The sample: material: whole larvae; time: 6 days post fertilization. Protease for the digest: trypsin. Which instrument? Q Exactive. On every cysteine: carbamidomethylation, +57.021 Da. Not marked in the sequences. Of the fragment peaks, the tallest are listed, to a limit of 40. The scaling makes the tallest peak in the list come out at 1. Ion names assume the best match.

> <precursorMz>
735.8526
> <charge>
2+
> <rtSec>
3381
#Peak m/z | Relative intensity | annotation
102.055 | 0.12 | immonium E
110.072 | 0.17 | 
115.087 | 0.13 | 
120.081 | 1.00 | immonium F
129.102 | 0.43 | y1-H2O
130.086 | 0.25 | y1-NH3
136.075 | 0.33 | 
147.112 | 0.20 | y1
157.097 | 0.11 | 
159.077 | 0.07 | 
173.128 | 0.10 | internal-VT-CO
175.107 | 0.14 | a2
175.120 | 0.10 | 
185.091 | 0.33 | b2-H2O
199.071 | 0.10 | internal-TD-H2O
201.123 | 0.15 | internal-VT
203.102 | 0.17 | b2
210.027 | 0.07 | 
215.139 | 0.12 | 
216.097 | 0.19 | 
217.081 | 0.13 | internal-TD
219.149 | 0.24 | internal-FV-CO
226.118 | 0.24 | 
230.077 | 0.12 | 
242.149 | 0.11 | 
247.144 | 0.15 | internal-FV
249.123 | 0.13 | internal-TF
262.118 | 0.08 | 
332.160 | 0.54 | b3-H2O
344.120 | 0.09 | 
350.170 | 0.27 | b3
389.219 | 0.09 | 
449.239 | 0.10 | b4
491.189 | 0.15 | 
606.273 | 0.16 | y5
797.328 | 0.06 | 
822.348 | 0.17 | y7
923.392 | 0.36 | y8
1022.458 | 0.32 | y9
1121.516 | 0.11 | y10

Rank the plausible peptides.
1. TTFVVTTDSNEEK, confident

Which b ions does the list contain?
b2, b3 and b4.

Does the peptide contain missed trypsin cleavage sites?
No site was missed.